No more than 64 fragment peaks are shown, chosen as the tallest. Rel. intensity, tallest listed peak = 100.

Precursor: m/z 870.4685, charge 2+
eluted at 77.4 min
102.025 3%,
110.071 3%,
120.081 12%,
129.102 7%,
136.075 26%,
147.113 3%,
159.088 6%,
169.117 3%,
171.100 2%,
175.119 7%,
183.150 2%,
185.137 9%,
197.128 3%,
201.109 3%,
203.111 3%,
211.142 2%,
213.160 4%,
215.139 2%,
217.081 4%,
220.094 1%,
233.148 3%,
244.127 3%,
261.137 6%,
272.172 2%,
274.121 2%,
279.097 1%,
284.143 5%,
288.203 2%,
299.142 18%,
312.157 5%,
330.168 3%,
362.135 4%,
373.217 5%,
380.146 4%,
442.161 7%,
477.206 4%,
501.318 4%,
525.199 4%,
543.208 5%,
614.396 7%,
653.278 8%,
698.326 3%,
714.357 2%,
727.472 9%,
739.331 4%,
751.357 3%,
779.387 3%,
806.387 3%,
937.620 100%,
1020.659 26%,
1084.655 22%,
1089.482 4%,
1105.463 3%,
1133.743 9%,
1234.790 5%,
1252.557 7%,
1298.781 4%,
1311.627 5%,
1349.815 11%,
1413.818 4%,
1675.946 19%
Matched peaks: 175.12 y1 | 288.20 y2 | 501.32 y4 | 614.40 y5 | 727.47 y6 | 937.62 y8 | 1084.66 y9 | 1298.78 y11 | 1413.82 y12 | 442.16 b3 | 543.21 b4 | 1020.66 y9-CH4SO | 1133.74 y10-CH4SO | 1234.79 y11-CH4SO | 1349.82 y12-CH4SO | 525.20 b4-H2O | 739.33 b6-CH4SO | 299.14 a2 | 183.15 int(PL-CO) | 197.13 int(TL-H2O) | 211.14 int(PL) | 213.16 int(VL) | 215.14 int(TL) | 217.08 int(DT) | 279.10 int(YD) | 312.16 int(DTL-H2O) | 330.17 int(DTL) | 362.14 int(YDT-H2O) | 380.15 int(YDT) | 136.08 Imm-Y
Call: YYDTLM[Oxidation]PLLINVLR (confidence 0.90)
Elemental formula: C81H130N18O22S | Calculated monoisotopic mass: 1738.9328 Da | Precursor error: -5.9 ppm | Matched intensity: 68% | Bond coverage: 10 of 13 | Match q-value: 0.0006 | Stretches of unproven order: P7-L8, N11-V12

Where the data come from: Digest: trypsin.